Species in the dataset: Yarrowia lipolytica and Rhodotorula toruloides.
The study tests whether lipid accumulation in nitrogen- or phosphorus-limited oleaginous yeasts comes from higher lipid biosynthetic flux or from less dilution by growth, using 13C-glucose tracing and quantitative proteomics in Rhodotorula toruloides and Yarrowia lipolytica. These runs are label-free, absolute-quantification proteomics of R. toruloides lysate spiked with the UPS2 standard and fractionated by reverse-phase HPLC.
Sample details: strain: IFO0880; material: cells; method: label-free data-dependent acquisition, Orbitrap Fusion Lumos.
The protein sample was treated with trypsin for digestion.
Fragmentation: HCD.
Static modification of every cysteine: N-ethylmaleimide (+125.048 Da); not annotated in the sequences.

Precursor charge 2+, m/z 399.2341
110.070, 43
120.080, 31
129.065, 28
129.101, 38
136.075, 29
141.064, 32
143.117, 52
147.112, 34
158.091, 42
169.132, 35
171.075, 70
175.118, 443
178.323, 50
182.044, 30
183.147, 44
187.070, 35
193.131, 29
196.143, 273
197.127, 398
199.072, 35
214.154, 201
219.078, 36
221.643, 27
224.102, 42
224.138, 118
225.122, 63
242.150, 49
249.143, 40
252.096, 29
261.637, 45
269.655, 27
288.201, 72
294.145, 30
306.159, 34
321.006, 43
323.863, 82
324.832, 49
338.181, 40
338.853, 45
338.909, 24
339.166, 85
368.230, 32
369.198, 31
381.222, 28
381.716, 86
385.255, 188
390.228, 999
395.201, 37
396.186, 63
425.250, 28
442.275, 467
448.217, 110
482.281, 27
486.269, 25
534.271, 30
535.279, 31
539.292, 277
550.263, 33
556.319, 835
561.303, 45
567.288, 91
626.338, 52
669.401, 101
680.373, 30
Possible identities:
#1 QLNGPIR	very high
PTMs: none; Formula: C34H60N12O10; Calculated monoisotopic mass: 796.4555 Da; Precursor error: -2.4 ppm; Explained intensity: 63%; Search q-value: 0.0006; Observed mass: 796.454 Da
Marked peaks: 158.091 -> y1-NH3+, 175.118 -> y1+, 214.154 -> a2+, 221.643 -> y4++, 224.138 -> b2-H2O+, 225.122 -> b2-NH3+, 242.150 -> b2+, 288.201 -> y2+, 338.181 -> b3-H2O+, 339.166 -> b3-NH3+, 368.230 -> y3-NH3+, 385.255 -> y3+, 390.228 -> precursor-H2O++, 395.201 -> b4-H2O+, 396.186 -> b4-NH3+, 425.250 -> y4-NH3+, 442.275 -> y4+, 539.292 -> y5-NH3+, 556.319 -> y5+, 669.401 -> y6+